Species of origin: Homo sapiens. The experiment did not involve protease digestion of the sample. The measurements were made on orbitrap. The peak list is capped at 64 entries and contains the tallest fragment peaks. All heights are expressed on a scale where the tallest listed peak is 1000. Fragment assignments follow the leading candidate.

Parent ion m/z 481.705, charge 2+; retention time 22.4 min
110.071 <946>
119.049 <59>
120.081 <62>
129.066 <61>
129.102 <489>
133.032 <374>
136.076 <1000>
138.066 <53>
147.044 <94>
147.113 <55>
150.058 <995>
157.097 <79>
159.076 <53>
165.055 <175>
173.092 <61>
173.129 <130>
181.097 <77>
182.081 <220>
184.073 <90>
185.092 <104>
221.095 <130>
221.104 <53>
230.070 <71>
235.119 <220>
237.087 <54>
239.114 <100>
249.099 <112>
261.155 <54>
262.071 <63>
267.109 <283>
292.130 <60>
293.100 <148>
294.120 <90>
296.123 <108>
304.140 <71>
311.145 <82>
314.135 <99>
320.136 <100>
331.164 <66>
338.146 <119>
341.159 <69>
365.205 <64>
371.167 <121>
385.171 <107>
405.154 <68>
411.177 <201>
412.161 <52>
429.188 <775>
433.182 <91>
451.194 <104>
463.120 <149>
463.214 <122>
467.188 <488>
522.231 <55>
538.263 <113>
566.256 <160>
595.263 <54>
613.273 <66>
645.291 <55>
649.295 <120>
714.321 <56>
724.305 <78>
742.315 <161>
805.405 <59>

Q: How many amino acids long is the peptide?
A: 8 residues long.

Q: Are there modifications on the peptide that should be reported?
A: No, there is none to report.

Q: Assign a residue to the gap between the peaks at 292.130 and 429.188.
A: Gap: 137.058 | Match: histidine (H) | Residue mass: 137.059

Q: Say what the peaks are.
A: 150.058 [y1], 221.095 [y2], 292.130 [b2], 429.188 [b3], 613.273 [b5], 742.315 [b6], 411.177 [b3-H2O], 412.161 [b3-NH3], 595.263 [b5-H2O], 724.305 [b6-H2O], 714.321 [a6], 157.097 [internal-PS-CO], 185.092 [internal-PS], 235.119 [internal-HP], 296.123 [internal-PSE-H2O], 314.135 [internal-PSE], 385.171 [internal-PSEA], 451.194 [internal-HPSE], 110.071 [Imm-H], 136.076 [Imm-Y]

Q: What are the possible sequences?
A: YQHPSEAM
Certainty: 99%

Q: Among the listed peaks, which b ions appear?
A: b2, b3, b5 and b6.